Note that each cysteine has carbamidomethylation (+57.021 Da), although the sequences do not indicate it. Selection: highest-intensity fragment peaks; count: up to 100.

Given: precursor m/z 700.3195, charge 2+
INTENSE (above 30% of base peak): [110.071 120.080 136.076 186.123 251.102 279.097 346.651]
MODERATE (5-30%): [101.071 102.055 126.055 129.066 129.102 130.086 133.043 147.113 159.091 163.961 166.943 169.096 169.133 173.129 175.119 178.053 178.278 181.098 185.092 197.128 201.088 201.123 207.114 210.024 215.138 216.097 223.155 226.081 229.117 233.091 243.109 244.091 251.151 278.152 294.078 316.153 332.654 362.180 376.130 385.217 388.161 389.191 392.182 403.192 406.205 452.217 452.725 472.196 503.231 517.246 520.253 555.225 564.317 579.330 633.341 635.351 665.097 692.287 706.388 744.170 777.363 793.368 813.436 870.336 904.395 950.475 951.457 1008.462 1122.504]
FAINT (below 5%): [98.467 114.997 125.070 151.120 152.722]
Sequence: YDLSQCINQMK
Estimated confidence: 0.99
Close rivals: none
Precursor error: -1.9 ppm | Cleavages seen: 8 of 10 | Termini: one end was not made by the enzyme | Residues whose order the peaks leave open: Y1-D2, S4-Q5
Identified fragments: 101.071 is imm Q, 129.102 is y1-H2O, 130.086 is y1-NH3, 133.043 is imm C(cam), 136.076 is imm Y, 147.113 is y1, 251.102 is a2, 278.152 is y2, 279.097 is b2, 376.130 is internal-SQC, 389.191 is y3-NH3, 392.182 is b3, 406.205 is y3, 503.231 is y4-NH3, 520.253 is y4, 633.341 is y5, 793.368 is y6, 904.395 is y7-NH3, 1008.462 is y8, 1122.504 is b9

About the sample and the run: Species sampled: Homo sapiens. The protein sample was treated with trypsin for digestion. Fragmentation was carried out by HCD, with Thermo Orbitrap Fusion Lumos Tribrid as the instrument.